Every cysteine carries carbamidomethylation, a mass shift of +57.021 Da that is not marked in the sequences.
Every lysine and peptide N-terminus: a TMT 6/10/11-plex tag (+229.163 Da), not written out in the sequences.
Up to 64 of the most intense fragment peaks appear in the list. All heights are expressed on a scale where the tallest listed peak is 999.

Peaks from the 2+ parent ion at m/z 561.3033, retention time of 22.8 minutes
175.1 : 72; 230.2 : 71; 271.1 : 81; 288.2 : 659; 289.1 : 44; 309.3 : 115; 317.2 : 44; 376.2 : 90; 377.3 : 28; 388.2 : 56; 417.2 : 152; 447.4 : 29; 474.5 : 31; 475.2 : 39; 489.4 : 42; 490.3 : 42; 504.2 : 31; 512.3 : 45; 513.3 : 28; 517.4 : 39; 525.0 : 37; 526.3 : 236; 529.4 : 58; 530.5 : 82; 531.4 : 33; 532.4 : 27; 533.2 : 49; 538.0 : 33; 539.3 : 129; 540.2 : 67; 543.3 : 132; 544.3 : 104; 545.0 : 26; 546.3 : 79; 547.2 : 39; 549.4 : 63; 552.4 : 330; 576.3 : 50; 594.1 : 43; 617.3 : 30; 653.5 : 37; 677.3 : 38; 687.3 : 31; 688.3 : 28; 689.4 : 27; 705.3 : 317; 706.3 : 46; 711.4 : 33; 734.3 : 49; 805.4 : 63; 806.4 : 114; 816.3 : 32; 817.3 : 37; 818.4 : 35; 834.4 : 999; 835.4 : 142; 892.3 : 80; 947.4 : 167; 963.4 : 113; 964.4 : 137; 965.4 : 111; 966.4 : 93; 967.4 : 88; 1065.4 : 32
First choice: SASTEELR - confident
PTMs: only the fixed ones | Calculated mass: 1120.5927 Da | Precursor mass error: -0.6 ppm | Matched intensity: 57% | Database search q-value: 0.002
Annotation:
* 175.1 = y1
* 271.1 = y2-17
* 288.2 = y2
* 317.2 = b1
* 388.2 = b2
* 417.2 = y3
* 447.4 = a3
* 475.2 = b3
* 546.3 = y4
* 552.4 = prec-18^2
* 576.3 = b4
* 687.3 = b5-18
* 705.3 = b5
* 706.3 = b5+i
* 734.3 = y6
* 805.4 = y7
* 806.4 = a6
* 816.3 = b6-18
* 834.4 = b6
* 835.4 = b6+i
* 947.4 = b7

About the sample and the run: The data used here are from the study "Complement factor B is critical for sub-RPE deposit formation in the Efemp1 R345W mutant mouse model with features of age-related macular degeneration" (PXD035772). Origin (species): Mus musculus. Peptides were generated by digestion with trypsin. Instrument and fragmentation method: Orbitrap Fusion Lumos, CID. Fragment masses are of low resolution, good to about 0.5 m/z.